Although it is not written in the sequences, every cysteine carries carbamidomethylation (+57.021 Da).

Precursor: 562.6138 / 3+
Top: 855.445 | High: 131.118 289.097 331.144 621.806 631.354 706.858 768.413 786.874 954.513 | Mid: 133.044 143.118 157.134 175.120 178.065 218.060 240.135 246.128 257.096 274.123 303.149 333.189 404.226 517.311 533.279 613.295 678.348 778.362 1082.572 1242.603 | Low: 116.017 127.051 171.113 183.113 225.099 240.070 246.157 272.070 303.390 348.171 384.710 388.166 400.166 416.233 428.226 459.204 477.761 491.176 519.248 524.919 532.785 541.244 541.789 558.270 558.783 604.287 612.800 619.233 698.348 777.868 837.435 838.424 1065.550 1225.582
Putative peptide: ICGICQVSHNLASAR
Estimated probability: 99%
Modified residues: only the fixed ones; Monoisotopic mass: 1684.8137 Da; Share of listed intensity explained: 85%; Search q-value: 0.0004; Precursor neutral mass: 1684.820 Da
Fragment annotation: Imm-C(cam) (133.04); internal-GI-CO (143.12); internal-GI (171.11); y1 (175.12); internal-CG (218.06); internal-SH (225.10); a2 (246.13); y2 (246.16); b2 (274.12); internal-CQ (289.10); a3 (303.15); b3 (331.14); y3 (333.19); y7²⁺ (384.71); internal-CQV (388.17); y4 (404.23); y8²⁺ (428.23); internal-GICQ (459.20); y9²⁺ (477.76); internal-CGIC (491.18); y5 (517.31); y14³⁺ (524.92); y10-H2O²⁺ (532.79); y10-NH3²⁺ (533.28); y10²⁺ (541.79); y11-H2O²⁺ (612.80); y11-NH3²⁺ (613.30); y11²⁺ (621.81); y6 (631.35); y12²⁺ (678.35); y13-NH3²⁺ (698.35); y13²⁺ (706.86); y7 (768.41); y14-H2O²⁺ (777.87); y14-NH3²⁺ (778.36); y14²⁺ (786.87); y8-H2O (837.44); y8-NH3 (838.42); y8 (855.45); y9 (954.51); y10-NH3 (1065.55); y10 (1082.57); y11-NH3 (1225.58); y11 (1242.60)

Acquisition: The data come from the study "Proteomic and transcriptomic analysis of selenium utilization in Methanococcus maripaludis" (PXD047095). Material from Methanococcus maripaludis was analysed. Experimental condition: strain: JJ (DSM 2067); genome: CP026606; material: cells; medium: McSe medium. The proteins had been digested by trypsin. The fragmentation method was HCD, and the measurements were made on Q Exactive.